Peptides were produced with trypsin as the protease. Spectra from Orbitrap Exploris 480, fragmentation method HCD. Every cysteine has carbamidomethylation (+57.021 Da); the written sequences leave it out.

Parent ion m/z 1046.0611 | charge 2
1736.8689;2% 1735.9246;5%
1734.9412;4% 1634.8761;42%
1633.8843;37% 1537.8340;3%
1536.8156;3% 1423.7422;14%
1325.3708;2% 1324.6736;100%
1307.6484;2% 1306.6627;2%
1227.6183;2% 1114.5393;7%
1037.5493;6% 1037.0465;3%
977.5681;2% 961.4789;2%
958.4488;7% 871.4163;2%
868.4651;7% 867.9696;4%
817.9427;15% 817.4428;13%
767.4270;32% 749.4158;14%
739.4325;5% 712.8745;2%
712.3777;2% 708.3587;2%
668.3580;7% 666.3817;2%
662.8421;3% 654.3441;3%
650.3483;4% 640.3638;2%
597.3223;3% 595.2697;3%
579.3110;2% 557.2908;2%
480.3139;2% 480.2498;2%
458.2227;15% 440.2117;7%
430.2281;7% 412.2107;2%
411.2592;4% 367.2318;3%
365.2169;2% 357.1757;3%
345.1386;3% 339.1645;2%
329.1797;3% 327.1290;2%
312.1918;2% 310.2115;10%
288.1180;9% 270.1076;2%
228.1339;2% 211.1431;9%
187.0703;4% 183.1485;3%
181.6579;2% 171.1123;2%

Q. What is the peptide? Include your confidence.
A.
1. GIGETPIVPLGVSYIDDFAK | very high, 99%

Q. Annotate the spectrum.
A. 171.1123: b2; 183.1485: int(PI-28); 187.0703: int(GE); 211.1431: int(PI); 228.1339: b3; 270.1076: int(GET-18); 288.1180: int(GET); 310.2115: int(PIV); 312.1918: int(TPI); 329.1797: a4; 339.1645: b4-18; 357.1757: b4; 365.2169: y3; 367.2318: int(VPLG); 411.2592: int(TPIV); 430.2281: a5; 440.2117: b5-18; 458.2227: b5; 595.2697: y5; 640.3638: a7; 650.3483: b7-18; 662.8421: y12^2+; 668.3580: b7; 708.3587: y6; 712.3777: y13^2+; 712.8745: y13^2+ isotope; 739.4325: a8; 749.4158: b8-18; 767.4270: b8; 817.4428: y15^2+; 817.9427: y15^2+ isotope; 867.9696: y16^2+; 868.4651: y16^2+ isotope; 871.4163: y7; 958.4488: y8; 977.5681: b10; 1037.0465: parent-18^2+; 1037.5493: parent-18^2+ isotope; 1114.5393: y10; 1227.6183: y11; 1306.6627: y12-18; 1307.6484: y12-17; 1324.6736: y12; 1423.7422: y13; 1536.8156: y14; 1633.8843: y15; 1634.8761: y15 isotope; 1734.9412: y16